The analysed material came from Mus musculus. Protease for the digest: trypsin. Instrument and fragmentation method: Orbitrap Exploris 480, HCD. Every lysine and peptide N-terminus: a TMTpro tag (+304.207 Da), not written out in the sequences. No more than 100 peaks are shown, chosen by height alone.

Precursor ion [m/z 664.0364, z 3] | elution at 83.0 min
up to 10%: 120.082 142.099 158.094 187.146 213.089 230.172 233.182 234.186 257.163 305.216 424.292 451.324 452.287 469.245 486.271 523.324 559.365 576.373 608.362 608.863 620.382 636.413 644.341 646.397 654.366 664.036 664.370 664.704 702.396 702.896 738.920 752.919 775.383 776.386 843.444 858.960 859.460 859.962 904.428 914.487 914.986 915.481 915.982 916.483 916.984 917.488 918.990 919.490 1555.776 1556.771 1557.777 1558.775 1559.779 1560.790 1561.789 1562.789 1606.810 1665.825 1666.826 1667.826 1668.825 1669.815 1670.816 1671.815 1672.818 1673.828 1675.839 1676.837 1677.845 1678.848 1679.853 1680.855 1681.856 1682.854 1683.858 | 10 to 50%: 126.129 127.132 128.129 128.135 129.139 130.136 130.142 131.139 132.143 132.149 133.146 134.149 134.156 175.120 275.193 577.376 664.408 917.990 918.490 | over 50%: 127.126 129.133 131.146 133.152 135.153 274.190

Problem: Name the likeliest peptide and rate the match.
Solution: FAMKEMGTPDVR [0.99]

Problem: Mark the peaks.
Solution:
120.082 → immonium F
126.129 → tag reporter
127.126 → tag reporter
127.132 → tag reporter
128.129 → tag reporter
128.135 → tag reporter
129.133 → tag reporter
129.139 → tag reporter
130.136 → tag reporter
130.142 → tag reporter
131.139 → tag reporter
131.146 → tag reporter
132.143 → tag reporter
132.149 → tag reporter
133.146 → tag reporter
133.152 → tag reporter
134.149 → tag reporter
134.156 → tag reporter
135.153 → tag reporter
158.094 → y1-NH3
175.120 → y1
213.089 → int(PD)
257.163 → y2-NH3
274.190 → y2
275.193 → y2 iso1
305.216 → whole tag
424.292 → a1
452.287 → b1
469.245 → y4-NH3
486.271 → y4
523.324 → b2
608.362 → b5 2+
608.863 → b5 2+ iso1
644.341 → y6
654.366 → b3
664.036 → precursor 3+
664.370 → precursor 3+ iso1
664.704 → precursor 3+ iso2
702.396 → b7 2+
702.896 → b7 2+ iso1
752.919 → b8 2+
775.383 → y7
776.386 → y7 iso1
858.960 → b10 2+
859.460 → b10 2+ iso1
859.962 → b10 2+ iso2
904.428 → y8

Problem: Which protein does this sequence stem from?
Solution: Large ribosomal subunit protein eL31 (Rpl31, P62900), residues 52 to 63.

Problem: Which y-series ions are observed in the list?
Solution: y1, y2, y4, y6, y7 and y8.

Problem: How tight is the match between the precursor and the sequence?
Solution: Error +10.1 ppm vs. calculated m/z 664.0297.

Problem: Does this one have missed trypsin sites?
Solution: 1, after K4.